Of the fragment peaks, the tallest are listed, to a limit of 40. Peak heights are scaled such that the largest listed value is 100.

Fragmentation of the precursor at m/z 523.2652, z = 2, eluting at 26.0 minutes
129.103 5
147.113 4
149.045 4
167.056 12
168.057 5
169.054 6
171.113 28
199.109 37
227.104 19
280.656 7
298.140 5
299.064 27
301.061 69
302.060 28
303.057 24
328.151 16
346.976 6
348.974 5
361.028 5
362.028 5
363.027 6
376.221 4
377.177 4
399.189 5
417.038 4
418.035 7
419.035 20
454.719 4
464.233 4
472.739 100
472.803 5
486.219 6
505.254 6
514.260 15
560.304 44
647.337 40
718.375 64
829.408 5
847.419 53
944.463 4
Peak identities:
y1 +K: 147.113
y3 +TQ: 376.221
y5 +PS: 560.304
y5++: 280.656
y6 +S: 647.337
y7 +A: 718.375
y8 +E: 847.419
y9 +P: 944.463
y9++: 472.739
b2 +TP: 199.109
b3 +E: 328.151
b4 +A: 399.189
b5 +S: 486.219
y1-H2O: 129.103
y8-H2O: 829.408
a2: 171.113
prec-H2O++: 514.260
PE internal: 227.104
PEA internal: 298.140
Candidate: TPEASPSTQK, secure, 99%
Calculated mass: 1044.5088 Da | Precursor error: +6.8 ppm | Explained intensity: 64% | Backbone bonds with an ion: 7 of 9

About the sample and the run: Derived from Homo sapiens. Protein cleavage by trypsin. MS/MS fragmentation: HCD.